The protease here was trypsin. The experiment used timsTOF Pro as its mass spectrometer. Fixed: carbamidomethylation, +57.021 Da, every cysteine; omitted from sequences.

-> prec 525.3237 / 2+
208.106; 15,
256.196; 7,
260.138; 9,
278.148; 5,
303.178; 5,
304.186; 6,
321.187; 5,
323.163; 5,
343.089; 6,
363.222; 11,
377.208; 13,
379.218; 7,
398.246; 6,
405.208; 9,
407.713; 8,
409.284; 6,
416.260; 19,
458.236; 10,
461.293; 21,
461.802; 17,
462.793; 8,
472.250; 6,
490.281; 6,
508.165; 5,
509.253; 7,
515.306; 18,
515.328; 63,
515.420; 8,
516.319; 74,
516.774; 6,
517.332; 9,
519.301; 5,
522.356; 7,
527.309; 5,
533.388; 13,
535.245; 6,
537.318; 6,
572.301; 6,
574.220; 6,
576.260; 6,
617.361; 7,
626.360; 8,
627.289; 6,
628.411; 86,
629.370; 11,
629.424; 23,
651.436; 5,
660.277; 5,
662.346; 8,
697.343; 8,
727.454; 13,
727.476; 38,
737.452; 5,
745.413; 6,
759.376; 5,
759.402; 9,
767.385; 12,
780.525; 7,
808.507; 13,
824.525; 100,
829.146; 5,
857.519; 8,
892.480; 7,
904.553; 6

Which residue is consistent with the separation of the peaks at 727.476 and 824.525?
Observed difference: 97.049. Matching residue: proline (P). Residue mass: 97.053.

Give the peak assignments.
{"303.178": "y(2)", "416.260": "y(3)", "515.328": "y(4)", "628.411": "y(5)", "727.476": "y(6)", "824.525": "y(7)", "461.293": "y(8)²⁺", "398.246": "y(3)-H2O", "904.553": "y(8)-NH3", "208.106": "b(2)-H2O", "405.208": "b(4)-NH3", "617.361": "b(6)-NH3", "857.519": "b(8)-H2O", "516.319": "precursor-H2O²⁺"}

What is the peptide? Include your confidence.
QPPVIVLQR (very strong, 99%)

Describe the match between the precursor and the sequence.
The m/z should be 525.3269 in theory, so the error is -6.2 ppm.

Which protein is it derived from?
Serine protease HTRA1 (Htra1, Q9QZK5), residues 144 to 152.

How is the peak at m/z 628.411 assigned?
Ion: y(5). m/z: 628.411. Corresponds to the last 5 residues (IVLQR), charge 1+.